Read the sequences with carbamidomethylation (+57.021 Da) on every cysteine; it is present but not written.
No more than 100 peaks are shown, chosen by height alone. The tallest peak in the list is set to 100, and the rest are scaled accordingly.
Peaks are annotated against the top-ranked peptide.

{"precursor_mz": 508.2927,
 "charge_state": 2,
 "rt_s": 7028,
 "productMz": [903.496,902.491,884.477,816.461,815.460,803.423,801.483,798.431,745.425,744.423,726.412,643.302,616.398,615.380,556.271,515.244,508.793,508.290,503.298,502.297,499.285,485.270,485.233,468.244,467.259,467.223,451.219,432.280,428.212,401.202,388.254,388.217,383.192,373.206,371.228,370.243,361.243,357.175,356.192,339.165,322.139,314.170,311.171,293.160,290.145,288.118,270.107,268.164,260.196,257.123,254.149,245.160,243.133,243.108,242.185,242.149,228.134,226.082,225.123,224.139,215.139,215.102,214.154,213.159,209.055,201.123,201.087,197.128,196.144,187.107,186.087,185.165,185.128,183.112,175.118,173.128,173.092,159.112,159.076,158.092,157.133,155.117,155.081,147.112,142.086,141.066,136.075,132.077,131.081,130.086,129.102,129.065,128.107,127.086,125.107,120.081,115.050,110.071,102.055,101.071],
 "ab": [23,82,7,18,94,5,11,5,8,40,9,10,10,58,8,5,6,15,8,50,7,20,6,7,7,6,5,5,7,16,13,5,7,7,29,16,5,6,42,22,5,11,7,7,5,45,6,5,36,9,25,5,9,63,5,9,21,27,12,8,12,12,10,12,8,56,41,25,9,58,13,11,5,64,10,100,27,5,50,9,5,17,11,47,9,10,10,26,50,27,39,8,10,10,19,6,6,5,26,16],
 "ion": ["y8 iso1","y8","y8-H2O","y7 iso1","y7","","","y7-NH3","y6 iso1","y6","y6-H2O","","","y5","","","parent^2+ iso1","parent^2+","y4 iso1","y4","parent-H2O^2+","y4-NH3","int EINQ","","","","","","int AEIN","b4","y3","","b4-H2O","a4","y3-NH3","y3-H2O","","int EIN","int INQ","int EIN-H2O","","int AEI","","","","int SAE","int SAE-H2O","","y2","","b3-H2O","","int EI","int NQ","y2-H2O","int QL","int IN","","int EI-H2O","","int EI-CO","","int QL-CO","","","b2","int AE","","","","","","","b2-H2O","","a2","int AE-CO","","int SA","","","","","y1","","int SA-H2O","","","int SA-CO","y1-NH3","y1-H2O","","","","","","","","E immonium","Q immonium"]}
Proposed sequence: LSAEINQLK (prob. 0.99)
Mods: none; Theoretical neutral mass: 1014.5710 Da; Precursor error: -0.1 ppm; Explained intensity: 75%; Bonds covered: 8 of 8; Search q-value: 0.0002; Order not shown by the fragments: none

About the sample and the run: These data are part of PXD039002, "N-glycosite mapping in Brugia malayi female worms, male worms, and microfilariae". The sample is from Brugia malayi. Experimental condition: material: whole worms; time: adult male; treatment: PNGase F deglycosylation in 18O water; extract: total tryptic peptides (no enrichment). Peptides were produced with trypsin as the protease. The experiment used Q Exactive as its mass spectrometer.